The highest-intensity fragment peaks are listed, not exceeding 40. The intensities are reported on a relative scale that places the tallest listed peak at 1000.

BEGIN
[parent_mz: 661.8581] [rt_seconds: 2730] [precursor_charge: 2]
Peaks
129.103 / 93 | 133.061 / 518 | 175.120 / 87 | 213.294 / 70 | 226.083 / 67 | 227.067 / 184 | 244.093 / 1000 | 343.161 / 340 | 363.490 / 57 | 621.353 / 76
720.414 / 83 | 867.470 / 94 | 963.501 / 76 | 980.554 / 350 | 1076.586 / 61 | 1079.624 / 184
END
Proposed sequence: DQVIVRHDLID
Estimated confidence: 0.50
Lower-ranked matches: DQVIVRHDLLD [0.50]
Leucine and isoleucine cannot be told apart here.
Peak annotations (first sequence): 244.09 = b2; 980.55 = y8; 343.16 = b3; 227.07 = b2-NH3; 1079.62 = y9; 867.47 = y7; 963.50 = b8; 226.08 = b2-H2O; 1076.59 = b9

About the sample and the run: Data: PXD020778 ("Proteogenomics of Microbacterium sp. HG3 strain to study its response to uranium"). This sample is of Microbacterium sp. origin. Conditions of this sample: strain: HG3. The sample was digested using trypsin. The spectra were recorded on Q Exactive HF.